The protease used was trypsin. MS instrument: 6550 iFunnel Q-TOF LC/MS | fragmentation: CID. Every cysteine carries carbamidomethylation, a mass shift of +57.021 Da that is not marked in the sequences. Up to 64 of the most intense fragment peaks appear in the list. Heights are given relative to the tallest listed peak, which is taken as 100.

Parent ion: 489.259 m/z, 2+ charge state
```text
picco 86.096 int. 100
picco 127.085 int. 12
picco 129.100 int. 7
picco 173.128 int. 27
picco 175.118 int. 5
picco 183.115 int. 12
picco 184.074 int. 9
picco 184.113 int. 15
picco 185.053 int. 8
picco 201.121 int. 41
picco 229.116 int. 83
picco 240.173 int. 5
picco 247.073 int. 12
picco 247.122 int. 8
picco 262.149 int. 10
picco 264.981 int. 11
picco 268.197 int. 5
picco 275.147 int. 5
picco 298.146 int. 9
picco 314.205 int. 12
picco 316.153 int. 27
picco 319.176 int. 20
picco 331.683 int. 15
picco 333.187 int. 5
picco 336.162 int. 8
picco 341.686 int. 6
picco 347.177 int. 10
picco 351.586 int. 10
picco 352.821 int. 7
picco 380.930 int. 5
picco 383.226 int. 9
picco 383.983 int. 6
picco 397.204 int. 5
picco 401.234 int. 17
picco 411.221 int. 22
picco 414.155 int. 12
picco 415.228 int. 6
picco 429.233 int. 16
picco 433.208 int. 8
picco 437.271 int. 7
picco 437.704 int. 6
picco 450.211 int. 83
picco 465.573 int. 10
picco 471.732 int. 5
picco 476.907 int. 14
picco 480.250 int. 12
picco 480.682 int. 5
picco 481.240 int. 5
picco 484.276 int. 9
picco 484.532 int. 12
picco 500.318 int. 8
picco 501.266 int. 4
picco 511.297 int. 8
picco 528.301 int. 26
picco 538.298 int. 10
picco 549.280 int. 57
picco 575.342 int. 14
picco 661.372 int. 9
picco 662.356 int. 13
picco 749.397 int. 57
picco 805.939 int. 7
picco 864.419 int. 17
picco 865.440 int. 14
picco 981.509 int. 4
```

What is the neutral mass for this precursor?
In daltons, 976.503, from (m/z − 1.00728) × 2.

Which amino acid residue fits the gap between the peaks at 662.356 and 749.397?
Gap of 87.041 observed, consistent with residue mass 87.032 for serine (S).

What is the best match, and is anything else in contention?
LDSLVMGSR (prob. 0.99)

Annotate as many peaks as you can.
175.12 = y1; 262.15 = y2; 319.18 = y3; 450.21 = y4; 549.28 = y5; 275.15 = y5(2+); 662.36 = y6; 331.68 = y6(2+); 749.40 = y7; 864.42 = y8; 229.12 = b2; 316.15 = b3; 429.23 = b4; 528.30 = b5; 411.22 = b4-H2O; 201.12 = a2; 480.25 = p-H2O(2+); 86.10 = immonium L/I

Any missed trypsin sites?
Zero.